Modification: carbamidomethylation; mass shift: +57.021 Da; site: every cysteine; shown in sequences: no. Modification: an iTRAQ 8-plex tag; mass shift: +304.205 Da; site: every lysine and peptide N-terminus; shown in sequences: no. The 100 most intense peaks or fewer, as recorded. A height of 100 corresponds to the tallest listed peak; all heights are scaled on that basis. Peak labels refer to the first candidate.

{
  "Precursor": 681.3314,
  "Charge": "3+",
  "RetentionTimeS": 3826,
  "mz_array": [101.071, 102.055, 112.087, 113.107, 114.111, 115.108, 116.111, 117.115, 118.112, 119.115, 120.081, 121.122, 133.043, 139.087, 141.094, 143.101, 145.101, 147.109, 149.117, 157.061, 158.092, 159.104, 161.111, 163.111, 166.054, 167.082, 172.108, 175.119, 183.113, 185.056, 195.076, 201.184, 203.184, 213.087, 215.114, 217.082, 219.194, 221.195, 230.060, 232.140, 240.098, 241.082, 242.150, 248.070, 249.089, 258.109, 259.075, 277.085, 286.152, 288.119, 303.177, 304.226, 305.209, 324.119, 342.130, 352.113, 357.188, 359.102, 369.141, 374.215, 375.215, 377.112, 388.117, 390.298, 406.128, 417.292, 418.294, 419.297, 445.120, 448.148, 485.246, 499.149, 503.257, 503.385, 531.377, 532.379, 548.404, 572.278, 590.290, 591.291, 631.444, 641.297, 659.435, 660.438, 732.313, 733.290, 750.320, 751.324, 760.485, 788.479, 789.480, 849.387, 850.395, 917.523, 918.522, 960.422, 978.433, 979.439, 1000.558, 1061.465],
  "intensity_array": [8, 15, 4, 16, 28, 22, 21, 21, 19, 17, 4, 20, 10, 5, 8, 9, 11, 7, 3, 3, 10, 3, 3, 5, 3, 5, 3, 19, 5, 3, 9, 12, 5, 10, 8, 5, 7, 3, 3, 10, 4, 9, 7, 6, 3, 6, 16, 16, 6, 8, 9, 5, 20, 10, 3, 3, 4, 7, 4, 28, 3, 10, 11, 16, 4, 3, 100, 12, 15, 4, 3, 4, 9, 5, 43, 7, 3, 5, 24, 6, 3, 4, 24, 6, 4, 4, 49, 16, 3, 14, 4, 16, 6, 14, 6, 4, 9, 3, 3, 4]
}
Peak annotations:
175.119: y(1) +R
232.140: y(2) +G
303.177: y(3) +A
374.215: y(4) +A
503.257: y(5) +E
590.290: y(6) +S
750.320: y(7) +C
849.387: y(8) +V
978.433: y(9) +E
418.294: b(1) +I
531.377: b(2) +I
659.435: b(3) +Q
788.479: b(4) +E
917.523: b(5) +E
158.092: y(1)-NH3
215.114: y(2)-NH3
286.152: y(3)-NH3
357.188: y(4)-NH3
485.246: y(5)-H2O
572.278: y(6)-H2O
732.313: y(7)-H2O
733.290: y(7)-NH3
960.422: y(9)-H2O
1061.465: y(10)-CH4SO
1000.558: b(6)-CH4SO
390.298: a(1)
503.385: a(2)
631.444: a(3)
760.485: a(4)
217.082: internal-SE
230.060: internal-CS-H2O
240.098: internal-QE-H2O
242.150: internal-IQ
248.070: internal-CS
249.089: internal-EM(ox)-CO
258.109: internal-QE
259.075: internal-EM(ox)-H2O
277.085: internal-EM(ox)
288.119: internal-SEA
359.102: internal-CSE-H2O
377.112: internal-CSE
388.117: internal-EEM(ox)-H2O
406.128: internal-EEM(ox)
448.148: internal-CSEA
101.071: imm. Q
102.055: imm. E
112.087: imm. R-NH3
133.043: imm. C(cam)
305.209: cleaved tag
113.107: tag reporter
114.111: tag reporter
115.108: tag reporter
116.111: tag reporter
117.115: tag reporter
118.112: tag reporter
119.115: tag reporter
121.122: tag reporter
375.215: y(4)+i
419.297: b(1)+i
532.379: b(2)+i
591.291: y(6)+i
660.438: b(3)+i
751.324: y(7)+i
789.480: b(4)+i
850.395: y(8)+i
918.522: b(5)+i
979.439: y(9)+i
First choice: IIQEEM(ox)EVCSEAAGR
Probability: 99%
Chemical formula: C76[13C]7H140N23[15N]O31S2
Monoisotopic mass: 2040.9763 Da
Error: -1.9 ppm
Intensity explained: 82%
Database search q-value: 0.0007
Protein: Protein prenyltransferase alpha subunit repeat containing 1 (Ptar1, D3ZWG9)
Measured neutral mass: 2040.972 Da

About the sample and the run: The sample originates from Rattus rattus. Sample details: material: INS-1E insulinoma cells; strain: INS-1E. The protease here was trypsin. The mass spectrometer used was LTQ Orbitrap Velos, with HCD as the fragmentation method.